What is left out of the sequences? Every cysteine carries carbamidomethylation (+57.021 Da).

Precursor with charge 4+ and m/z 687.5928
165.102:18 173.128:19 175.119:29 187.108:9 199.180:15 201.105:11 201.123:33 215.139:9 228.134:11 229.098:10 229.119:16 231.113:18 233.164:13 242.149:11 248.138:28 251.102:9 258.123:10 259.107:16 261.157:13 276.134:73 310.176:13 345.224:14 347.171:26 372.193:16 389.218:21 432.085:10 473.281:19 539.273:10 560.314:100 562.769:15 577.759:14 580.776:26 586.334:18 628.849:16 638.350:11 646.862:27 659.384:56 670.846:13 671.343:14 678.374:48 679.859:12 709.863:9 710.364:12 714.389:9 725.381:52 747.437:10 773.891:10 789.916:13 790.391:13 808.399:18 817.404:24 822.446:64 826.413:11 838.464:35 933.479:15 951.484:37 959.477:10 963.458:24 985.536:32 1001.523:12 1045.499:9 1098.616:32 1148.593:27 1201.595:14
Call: FQAPTGTGTHHAVLQSYEYVSQGLR [secure, 99%]
Modifications: none
Mass error: -1.5 ppm
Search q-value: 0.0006
Cleavage: one end was not made by the enzyme
Order not fixed by the main ion series: F1-Q2, P4-L14, G23-L24
Annotated peaks: 175.119 is y1; 187.108 is internal VS; 242.149 is internal LQ; 248.138 is a2; 251.102 is internal SY; 258.123 is b2-H2O; 259.107 is b2-NH3; 276.134 is b2; 345.224 is y3; 347.171 is b3; 473.281 is y4; 560.314 is y5; 659.384 is y6; 709.863 is b14++; 710.364 is b14++ 13C; 773.891 is b15++; 808.399 is b16-H2O++; 817.404 is b16++; 822.446 is y7; 933.479 is y8-H2O; 951.484 is y8; 963.458 is b18++

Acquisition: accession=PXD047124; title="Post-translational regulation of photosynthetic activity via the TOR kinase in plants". Sample: Nicotiana benthamiana. Protease for the digest: trypsin. Which instrument and fragmentation? Q Exactive and HCD.